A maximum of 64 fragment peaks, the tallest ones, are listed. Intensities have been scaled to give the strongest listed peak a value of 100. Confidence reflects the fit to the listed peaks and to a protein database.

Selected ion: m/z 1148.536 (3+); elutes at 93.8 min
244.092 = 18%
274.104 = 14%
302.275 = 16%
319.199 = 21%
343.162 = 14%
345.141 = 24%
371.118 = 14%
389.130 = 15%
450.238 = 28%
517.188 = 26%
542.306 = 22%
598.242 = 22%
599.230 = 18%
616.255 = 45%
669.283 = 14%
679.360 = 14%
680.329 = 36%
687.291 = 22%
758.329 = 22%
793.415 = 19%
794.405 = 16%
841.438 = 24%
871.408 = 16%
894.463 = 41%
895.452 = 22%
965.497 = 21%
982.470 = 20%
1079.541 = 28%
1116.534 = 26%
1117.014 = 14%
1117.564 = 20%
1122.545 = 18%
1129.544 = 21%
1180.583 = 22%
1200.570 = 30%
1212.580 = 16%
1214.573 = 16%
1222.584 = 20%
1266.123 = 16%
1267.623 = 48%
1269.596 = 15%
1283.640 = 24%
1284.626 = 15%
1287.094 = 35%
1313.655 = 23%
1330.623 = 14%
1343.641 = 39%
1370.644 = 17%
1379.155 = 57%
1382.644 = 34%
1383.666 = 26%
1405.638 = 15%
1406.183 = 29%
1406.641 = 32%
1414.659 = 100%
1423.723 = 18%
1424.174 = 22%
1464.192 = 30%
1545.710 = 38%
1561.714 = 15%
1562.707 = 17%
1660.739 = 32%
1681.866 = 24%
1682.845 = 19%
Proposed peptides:
1) GDTDQVAALENVRDWLDYDSTNATLTEMTAK (confident, 99%)
Modifications: none
Molecular formula: C145H227N39O56S
Theoretical neutral mass: 3442.5835 Da
Bonds covered: 20 of 30
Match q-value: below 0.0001
Taxon: Ectocarpus siliculosus
Observed mass: 3442.586 Da
Peak assignments: 319.199 -> y3, 450.238 -> y4, 680.329 -> y6, 793.415 -> y7, 894.463 -> y8, 965.497 -> y9, 1079.541 -> y10, 1180.583 -> y11, 1267.623 -> y12, 1382.644 -> y13, 1545.710 -> y14, 1660.739 -> y15, 1222.584 -> y21^2, 1287.094 -> y22^2, 1343.641 -> y23^2, 1379.155 -> y24^2, 1414.659 -> y25^2, 1464.192 -> y26^2, 274.104 -> b3, 389.130 -> b4, 517.188 -> b5, 616.255 -> b6, 687.291 -> b7, 758.329 -> b8, 871.408 -> b9, 1370.644 -> y24-NH3^2, 1406.183 -> y25-NH3^2, 371.118 -> b4-H2O, 598.242 -> b6-H2O, 599.230 -> b6-NH3, 669.283 -> b7-H2O, 1424.174 -> b26-H2O^2, 244.092 -> internal DQ, 343.162 -> internal DQV, 345.141 -> internal TDQ

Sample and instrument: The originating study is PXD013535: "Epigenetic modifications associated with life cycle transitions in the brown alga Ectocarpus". Species: Ectocarpus siliculosus. Conditions of this sample: strain: Ec32; material: histones from isolated nuclei; extract: acid-extracted histones, SDS-PAGE gel band, protease digest. Cleaved with trypsin. Fragmentation was carried out by HCD, with Q Exactive HF-X as the instrument.